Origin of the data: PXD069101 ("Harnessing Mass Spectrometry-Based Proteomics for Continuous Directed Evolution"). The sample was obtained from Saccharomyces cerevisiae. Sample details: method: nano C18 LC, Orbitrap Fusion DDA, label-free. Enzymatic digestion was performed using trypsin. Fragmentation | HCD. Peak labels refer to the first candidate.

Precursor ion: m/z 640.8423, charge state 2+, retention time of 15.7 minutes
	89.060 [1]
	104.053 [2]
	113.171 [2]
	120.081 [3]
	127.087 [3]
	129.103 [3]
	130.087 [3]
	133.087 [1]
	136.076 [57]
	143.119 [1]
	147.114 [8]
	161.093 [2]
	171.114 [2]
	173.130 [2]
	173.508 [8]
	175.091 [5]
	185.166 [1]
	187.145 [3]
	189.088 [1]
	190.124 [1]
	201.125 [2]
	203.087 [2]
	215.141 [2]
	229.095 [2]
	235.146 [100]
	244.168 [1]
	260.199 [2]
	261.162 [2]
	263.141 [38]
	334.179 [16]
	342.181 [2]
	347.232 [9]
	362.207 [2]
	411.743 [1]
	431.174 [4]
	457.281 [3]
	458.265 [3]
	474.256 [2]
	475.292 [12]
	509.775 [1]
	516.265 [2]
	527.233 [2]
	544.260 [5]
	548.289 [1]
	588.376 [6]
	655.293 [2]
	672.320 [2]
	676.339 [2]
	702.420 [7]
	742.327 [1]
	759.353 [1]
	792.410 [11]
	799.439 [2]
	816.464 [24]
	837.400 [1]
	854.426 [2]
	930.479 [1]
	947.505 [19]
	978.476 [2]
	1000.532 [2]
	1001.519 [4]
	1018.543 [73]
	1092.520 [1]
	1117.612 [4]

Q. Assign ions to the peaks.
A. 104.053 is immonium M, 129.103 is y1-H2O+, 130.087 is y1-NH3+, 136.076 is immonium Y, 143.119 is int VA-CO, 147.114 is y1+, 171.114 is int VA, 173.130 is int SI-CO, 175.091 is int AM-CO, 201.125 is int SI, 203.087 is int AM, 229.095 is int NN, 235.146 is a2+, 260.199 is y2+, 263.141 is b2+, 334.179 is b3+, 342.181 is int NNI, 347.232 is y3+, 431.174 is int AMNN, 457.281 is y4-H2O+, 458.265 is y4-NH3+, 474.256 is y8++, 475.292 is y4+, 509.775 is y9++, 588.376 is y5+, 702.420 is y6+, 799.439 is y7-NH3+, 816.464 is y7+, 930.479 is y8-NH3+, 947.505 is y8+, 1000.532 is y9-H2O+, 1001.519 is y9-NH3+, 1018.543 is y9+, 1117.612 is y10+

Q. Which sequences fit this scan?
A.
  YVAMNNIQSIK (prob. 99%)

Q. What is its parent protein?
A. Histidine--tRNA ligase, mitochondrial (HTS1, P07263), residues 137 to 147.

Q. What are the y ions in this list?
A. y1, y2, y3, y4, y5, y6, y7, y8, y9 and y10.

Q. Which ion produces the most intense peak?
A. The identity of the m/z 235.146 peak is a2+: the first 2 residues (YV), charge 1+, minus CO.

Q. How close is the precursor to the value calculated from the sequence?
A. We calculate m/z 640.8370, so the error is +8.3 ppm.